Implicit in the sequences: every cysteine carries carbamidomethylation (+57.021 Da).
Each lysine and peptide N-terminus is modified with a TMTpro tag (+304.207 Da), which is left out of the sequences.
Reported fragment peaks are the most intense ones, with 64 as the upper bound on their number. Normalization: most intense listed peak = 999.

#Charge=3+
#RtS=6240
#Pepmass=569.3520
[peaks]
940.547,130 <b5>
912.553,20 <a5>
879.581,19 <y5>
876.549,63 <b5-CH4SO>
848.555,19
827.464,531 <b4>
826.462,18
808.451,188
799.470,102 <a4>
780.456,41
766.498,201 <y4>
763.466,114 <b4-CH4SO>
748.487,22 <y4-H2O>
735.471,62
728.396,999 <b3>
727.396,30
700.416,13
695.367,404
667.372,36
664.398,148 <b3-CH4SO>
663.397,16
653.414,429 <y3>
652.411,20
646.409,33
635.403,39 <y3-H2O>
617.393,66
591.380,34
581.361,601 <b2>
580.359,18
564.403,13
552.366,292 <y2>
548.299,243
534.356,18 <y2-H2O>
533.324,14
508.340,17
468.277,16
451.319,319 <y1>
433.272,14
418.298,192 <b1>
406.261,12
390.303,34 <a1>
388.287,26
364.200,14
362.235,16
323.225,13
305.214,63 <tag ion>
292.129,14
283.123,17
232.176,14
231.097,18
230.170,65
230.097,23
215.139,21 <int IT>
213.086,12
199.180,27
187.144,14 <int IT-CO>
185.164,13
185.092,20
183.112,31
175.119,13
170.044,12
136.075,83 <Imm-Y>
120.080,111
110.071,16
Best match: LYM[Oxidation]VLITTK, 99%
Chemical formula: C67[13C]14H138N12[15N]4O20S | Calculated mass: 1705.0345 Da | Precursor error: -0.2 ppm | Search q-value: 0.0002 | Taxon: Mus musculus | Residues whose order the peaks leave open: none

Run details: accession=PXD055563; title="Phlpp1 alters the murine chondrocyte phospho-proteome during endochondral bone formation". The sample derives from Mus musculus. Recorded for this sample: material: chondrocytes; extract: total protein (unenriched); fraction: 01. Digestion: trypsin. Instrument used: Orbitrap Fusion Lumos.